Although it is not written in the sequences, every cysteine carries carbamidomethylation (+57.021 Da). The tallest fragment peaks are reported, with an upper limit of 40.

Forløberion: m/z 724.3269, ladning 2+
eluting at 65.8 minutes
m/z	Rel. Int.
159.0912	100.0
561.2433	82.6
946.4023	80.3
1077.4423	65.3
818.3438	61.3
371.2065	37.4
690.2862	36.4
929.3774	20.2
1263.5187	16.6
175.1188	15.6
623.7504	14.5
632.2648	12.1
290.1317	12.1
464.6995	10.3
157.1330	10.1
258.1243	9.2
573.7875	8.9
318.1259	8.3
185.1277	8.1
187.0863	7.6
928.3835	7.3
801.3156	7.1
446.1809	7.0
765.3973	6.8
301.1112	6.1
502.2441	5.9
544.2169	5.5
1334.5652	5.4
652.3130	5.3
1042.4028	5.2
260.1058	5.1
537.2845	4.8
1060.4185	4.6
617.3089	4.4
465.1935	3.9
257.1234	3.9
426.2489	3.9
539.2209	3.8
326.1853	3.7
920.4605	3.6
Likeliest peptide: LAWMQQEPCER (confidence 0.99)
Modifications: only the fixed ones
Molecular formula: C61H94N18O19S2
Monoisotopic mass: 1446.6384 Da
Precursor error: +0.6 ppm
Share of listed intensity explained: 92%
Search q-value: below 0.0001
Source protein: Ribosome biogenesis protein BOP1 (Bop1, G3HWM5)
Taxon: Cricetulus griseus
Neutral mass: 1446.639 Da
Peak identities: y1 175.1188 | y4 561.2433 | y5 690.2862 | y6 818.3438 | y7 946.4023 | y8 1077.4423 | y8 2+ 539.2209 | y9 1263.5187 | y9 2+ 632.2648 | y10 1334.5652 | b2 185.1277 | b3 371.2065 | b4 502.2441 | y3-H2O 446.1809 | y4-NH3 544.2169 | y6-NH3 801.3156 | y7-H2O 928.3835 | y7-NH3 929.3774 | y7-H2O 2+ 464.6995 | y7-NH3 2+ 465.1935 | y8-NH3 1060.4185 | y9-NH3 2+ 623.7504 | a2 157.1330 | int(QQ) 257.1234 | int(AW) 258.1243 | int(MQ) 260.1058 | int(WM-CO) 290.1317 | int(WM) 318.1259 | W immonium 159.0912

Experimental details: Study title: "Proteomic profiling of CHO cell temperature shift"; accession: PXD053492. The sample material stems from Cricetulus griseus. Recorded for this sample: strain: CHO-K1 (monoclonal antibody producing); material: cells; medium: SFM-II; treatment: 37 °C (no shift). Enzyme: trypsin. The spectra come from Orbitrap Eclipse, and fragmentation was by HCD.